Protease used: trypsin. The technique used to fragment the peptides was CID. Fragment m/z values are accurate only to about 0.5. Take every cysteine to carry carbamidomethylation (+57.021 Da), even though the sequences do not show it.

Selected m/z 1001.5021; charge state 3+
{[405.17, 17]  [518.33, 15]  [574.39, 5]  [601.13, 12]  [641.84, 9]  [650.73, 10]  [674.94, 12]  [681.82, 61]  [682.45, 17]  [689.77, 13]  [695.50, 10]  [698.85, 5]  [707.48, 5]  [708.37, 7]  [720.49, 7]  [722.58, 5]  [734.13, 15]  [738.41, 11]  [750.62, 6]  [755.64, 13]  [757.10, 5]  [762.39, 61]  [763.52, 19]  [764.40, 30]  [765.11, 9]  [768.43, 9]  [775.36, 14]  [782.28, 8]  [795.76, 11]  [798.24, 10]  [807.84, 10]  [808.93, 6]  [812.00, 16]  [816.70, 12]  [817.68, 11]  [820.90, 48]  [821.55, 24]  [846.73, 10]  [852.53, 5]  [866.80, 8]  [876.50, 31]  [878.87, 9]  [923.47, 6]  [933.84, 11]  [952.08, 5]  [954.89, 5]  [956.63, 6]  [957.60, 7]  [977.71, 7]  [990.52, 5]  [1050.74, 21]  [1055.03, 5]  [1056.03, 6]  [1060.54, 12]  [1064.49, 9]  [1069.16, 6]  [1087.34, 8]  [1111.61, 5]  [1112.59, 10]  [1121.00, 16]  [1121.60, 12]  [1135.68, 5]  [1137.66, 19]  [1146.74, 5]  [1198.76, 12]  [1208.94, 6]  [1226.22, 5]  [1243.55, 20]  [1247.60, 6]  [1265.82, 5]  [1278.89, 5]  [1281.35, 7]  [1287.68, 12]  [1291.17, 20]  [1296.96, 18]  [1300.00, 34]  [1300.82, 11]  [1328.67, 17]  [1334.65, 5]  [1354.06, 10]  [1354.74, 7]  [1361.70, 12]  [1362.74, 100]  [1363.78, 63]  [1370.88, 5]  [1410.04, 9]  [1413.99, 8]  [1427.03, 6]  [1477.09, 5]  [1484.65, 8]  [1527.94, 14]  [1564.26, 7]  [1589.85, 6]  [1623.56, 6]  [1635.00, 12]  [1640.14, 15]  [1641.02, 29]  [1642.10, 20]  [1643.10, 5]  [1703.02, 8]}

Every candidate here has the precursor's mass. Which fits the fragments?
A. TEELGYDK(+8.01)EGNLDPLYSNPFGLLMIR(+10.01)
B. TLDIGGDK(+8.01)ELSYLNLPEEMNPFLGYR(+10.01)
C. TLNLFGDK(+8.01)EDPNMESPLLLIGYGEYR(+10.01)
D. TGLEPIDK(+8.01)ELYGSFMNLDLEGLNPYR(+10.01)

B, that is, TLDIGGDK(+8.01)ELSYLNLPEEMNPFLGYR(+10.01).

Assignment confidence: firm
Annotation: y3 (405.17); y4 (518.33); y11^2+ (681.82); b13^2+ (707.48); y12^2+ (738.41); b14-H2O^2+ (755.64); y6 (762.39); y6 iso1 (763.52); b14^2+ (764.40); y13^2+ (795.76); b15-H2O^2+ (812.00); b15^2+ (820.90); y7 (876.50); y15^2+ or b17^2+ (933.84); y8-NH3 (990.52); b10 (1050.74); b19-H2O^2+ (1055.03); b19^2+ (1064.49); b20^2+ (1121.00); b11 (1137.66); y10-H2O (1247.60); y10 (1265.82); b23^2+ (1300.00); y11 (1362.74); y11 iso1 (1363.78); b25^2+ (1410.04); b14 (1527.94); y13 (1589.85); b15 (1641.02); b15 iso1 (1642.10); y14 (1703.02)